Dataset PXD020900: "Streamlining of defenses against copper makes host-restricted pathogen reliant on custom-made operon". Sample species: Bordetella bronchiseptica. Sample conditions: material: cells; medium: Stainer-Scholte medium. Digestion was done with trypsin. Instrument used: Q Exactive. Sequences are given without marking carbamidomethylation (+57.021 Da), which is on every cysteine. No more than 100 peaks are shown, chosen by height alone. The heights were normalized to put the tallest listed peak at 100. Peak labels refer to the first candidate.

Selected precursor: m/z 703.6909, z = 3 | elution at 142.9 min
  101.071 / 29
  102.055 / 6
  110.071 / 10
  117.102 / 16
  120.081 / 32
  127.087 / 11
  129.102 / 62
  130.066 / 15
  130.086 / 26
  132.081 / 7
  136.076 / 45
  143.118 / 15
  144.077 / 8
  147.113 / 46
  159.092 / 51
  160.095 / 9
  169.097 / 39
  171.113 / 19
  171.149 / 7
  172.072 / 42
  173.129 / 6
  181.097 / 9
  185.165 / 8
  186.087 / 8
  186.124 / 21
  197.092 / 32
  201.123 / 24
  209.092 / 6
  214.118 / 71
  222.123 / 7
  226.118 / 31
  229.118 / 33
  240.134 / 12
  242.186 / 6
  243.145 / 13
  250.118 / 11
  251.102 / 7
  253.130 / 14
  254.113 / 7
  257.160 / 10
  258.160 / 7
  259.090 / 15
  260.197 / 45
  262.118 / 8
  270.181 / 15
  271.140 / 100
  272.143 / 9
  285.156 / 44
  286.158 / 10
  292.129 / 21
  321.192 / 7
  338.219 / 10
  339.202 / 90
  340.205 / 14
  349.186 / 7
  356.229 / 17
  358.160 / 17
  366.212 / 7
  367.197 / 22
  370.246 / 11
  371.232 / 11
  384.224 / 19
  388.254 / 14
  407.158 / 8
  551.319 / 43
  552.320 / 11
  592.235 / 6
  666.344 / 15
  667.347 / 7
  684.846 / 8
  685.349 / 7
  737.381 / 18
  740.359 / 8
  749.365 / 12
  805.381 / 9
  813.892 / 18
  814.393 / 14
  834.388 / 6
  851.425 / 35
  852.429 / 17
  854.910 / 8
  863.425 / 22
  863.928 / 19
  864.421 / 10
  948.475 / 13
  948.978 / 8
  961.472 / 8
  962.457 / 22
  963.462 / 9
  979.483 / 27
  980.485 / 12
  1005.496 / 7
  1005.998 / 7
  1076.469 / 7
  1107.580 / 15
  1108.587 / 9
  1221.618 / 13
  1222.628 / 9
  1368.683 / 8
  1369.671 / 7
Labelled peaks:
- 147.113: y1+
- 260.197: y2+
- 388.254: y3+
- 551.319: y4+
- 666.344: y5+
- 737.381: y6+
- 851.425: y7+
- 979.483: y8+
- 1107.580: y9+
- 1221.618: y10+
- 1368.683: y11+
- 684.846: y11++
- 749.365: y12++
- 813.892: y13++
- 863.425: y14++
- 948.475: y16++
- 1005.496: y17++
- 214.118: b2+
- 271.140: b3+
- 384.224: b4+
- 129.102: y1-H2O+
- 130.086: y1-NH3+
- 242.186: y2-H2O+
- 370.246: y3-H2O+
- 371.232: y3-NH3+
- 961.472: y8-H2O+
- 962.457: y8-NH3+
- 740.359: y12-H2O++
- 805.381: y13-NH3++
- 854.910: y14-NH3++
- 197.092: b2-NH3+
- 253.130: b3-H2O+
- 254.113: b3-NH3+
- 366.212: b4-H2O+
- 367.197: b4-NH3+
- 186.124: a2+
- 243.145: a3+
- 356.229: a4+
- 143.118: internal GL-CO
- 144.077: internal NG-CO
- 171.113: internal GL
- 172.072: internal NG
- 186.087: internal NA
- 201.123: internal VE-CO
- 229.118: internal VE
- 257.160: internal KQ
- 259.090: internal EE
- 262.118: internal FN
- 270.181: internal GLV
- 285.156: internal NGL
- 292.129: internal YQ
- 358.160: internal VEE
- 407.158: internal DYQ
- 101.071: immonium Q
- 102.055: immonium E
- 120.081: immonium F
- 136.076: immonium Y
- 272.143: b3+ iso1
- 286.158: internal NGL iso1
- 552.320: y4+ iso1
- 667.347: y5+ iso1
- 685.349: y11++ iso1
- 814.393: y13++ iso1
- 852.429: y7+ iso1
- 863.928: y14++ iso1
- 948.978: y16++ iso1
- 963.462: y8-NH3+ iso1
- 980.485: y8+ iso1
- 1005.998: y17++ iso1
- 1108.587: y9+ iso1
- 1222.628: y10+ iso1
Best hit: VNGLVEEFNKQNADYQIK (99%)
Error: -1.4 ppm
From protein: sn-glycerol-3-phosphate-binding periplasmic protein UgpB (L490_2727, A0ABR4RK66)
Measured neutral mass: 2108.051 Da